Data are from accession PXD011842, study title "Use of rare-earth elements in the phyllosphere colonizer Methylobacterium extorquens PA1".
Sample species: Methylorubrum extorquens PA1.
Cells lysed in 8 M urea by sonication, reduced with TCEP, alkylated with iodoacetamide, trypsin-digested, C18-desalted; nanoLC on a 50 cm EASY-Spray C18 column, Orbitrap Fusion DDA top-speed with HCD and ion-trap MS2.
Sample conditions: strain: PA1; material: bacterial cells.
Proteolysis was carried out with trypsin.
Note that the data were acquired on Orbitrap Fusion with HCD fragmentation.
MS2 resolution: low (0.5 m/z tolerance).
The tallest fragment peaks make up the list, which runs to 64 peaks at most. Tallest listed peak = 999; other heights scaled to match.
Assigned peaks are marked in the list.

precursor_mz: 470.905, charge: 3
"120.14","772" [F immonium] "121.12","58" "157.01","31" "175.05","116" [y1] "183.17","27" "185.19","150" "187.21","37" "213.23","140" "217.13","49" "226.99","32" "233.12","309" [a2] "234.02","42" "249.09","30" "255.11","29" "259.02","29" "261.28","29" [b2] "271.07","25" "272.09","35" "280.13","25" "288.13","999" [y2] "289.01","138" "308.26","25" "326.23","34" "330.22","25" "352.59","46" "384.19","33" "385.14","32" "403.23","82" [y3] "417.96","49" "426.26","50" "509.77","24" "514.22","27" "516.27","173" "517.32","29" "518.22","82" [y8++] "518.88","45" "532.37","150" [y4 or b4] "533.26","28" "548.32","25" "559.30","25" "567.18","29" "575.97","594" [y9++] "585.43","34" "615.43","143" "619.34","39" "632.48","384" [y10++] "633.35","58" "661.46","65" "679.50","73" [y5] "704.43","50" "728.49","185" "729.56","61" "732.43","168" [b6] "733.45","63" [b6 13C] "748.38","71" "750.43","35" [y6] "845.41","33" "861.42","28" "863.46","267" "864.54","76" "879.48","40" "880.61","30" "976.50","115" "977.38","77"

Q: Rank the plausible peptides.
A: FIDREAFEDLR [0.99]

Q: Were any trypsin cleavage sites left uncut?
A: 1 left uncut: after R4.

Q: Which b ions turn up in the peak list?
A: b2 and b6.

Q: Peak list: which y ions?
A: y1, y2, y3, y5, y6, y8, y9 and y10.